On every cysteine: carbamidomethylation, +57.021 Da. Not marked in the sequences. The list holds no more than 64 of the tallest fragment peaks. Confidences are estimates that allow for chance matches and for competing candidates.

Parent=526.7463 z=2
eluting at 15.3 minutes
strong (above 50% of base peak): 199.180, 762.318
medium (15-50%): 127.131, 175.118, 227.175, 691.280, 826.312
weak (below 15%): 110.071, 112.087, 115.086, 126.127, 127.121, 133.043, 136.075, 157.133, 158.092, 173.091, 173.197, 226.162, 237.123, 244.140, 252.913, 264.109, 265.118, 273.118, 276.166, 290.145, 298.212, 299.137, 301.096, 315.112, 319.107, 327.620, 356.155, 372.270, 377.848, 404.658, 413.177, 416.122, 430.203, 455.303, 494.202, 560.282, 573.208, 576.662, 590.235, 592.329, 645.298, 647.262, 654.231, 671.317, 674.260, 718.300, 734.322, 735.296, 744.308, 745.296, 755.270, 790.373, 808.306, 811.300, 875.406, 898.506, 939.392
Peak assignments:
* 112.087 = immonium R-NH3
* 133.043 = immonium C(cam)
* 158.092 = y1-NH3
* 175.118 = y1
* 199.180 = a2
* 227.175 = b2
* 273.118 = y2-NH3
* 290.145 = y2
* 298.212 = b3
* 319.107 = y5-NH3++
* 327.620 = y5++
* 404.658 = y7-H2O++
* 430.203 = y4-CH4SO
* 494.202 = y4
* 590.235 = y5-CH4SO
* 654.231 = y5
* 691.280 = y6-CH4SO
* 762.318 = y7-CH4SO
* 808.306 = y7-H2O
* 826.312 = y7
* 875.406 = y8-CH4SO
* 939.392 = y8
Candidates, best first:
#1 IIATCGM[Oxidation]DR, 99%
Mods: oxidation on M7
Elemental formula: C41H73N13O15S2
Error: -1.0 ppm
Matched intensity: 68%
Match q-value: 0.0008
Measured neutral mass: 1051.478 Da
Order not fixed by the main ion series: G6-M7

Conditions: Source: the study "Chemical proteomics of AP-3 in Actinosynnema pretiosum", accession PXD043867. Taxon: Actinosynnema pretiosum. Mycelial lysate incubated with probe, UV 365 nm crosslinking, click to biotin-azide, streptavidin enrichment, on-bead trypsin digestion, TMT 126 (dead-YNE) / 127 (QG-YNE) labelling; nanoLC PepMap C18, Orbitrap Fusion Lumos. Experimental condition: strain: ATCC 31280; material: mycelium cell lysate; genotype: wild type; extract: photoaffinity probe pull-down, streptavidin enrichment; tmt mix: dead-YNE control probe (126) and QG-YNE AP-3 probe (127). Protein digestion was performed with trypsin. The peptide ions were fragmented by HCD; the mass spectrometer was Orbitrap Fusion Lumos.